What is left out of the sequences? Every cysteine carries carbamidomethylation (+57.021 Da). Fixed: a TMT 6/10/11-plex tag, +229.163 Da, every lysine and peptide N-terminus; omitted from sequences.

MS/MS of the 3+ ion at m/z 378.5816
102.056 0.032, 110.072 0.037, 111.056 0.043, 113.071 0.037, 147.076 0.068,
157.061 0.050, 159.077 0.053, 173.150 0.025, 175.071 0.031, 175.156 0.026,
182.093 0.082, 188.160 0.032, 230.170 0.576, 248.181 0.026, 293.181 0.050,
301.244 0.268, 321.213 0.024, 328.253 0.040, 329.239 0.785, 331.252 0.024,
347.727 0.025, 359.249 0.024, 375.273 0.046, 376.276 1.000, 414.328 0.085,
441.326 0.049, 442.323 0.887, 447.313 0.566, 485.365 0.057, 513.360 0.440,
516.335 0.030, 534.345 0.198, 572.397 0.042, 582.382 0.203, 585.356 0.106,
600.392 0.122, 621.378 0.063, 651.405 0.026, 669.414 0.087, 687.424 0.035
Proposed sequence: VLASSAK
How sure: very high, 99%
Mass error: +0.7 ppm
Bond coverage: 6 of 6
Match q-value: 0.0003
Protein: Albumin (ALB, P49064)
Protein's organism: Felis catus
Neutral mass: 1132.723 Da
Assignments:
147.08,int(SS-28)
157.06,int(SS-18)
159.08,int(AS)
175.07,int(SS)
230.17,whole tag
301.24,a1
329.24,b1
359.25,y1-17
376.28,y1
414.33,a2
442.32,b2
447.31,y2
485.37,a3
513.36,b3
516.34,y3-18
534.35,y3
572.40,a4
582.38,b4-18
600.39,b4
621.38,y4
669.41,b5-18
687.42,b5

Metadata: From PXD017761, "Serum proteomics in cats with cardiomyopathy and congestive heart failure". Origin (species): Felis catus. The sample: material: serum. Proteolysis: trypsin. What were the spectra measured on? Q Exactive.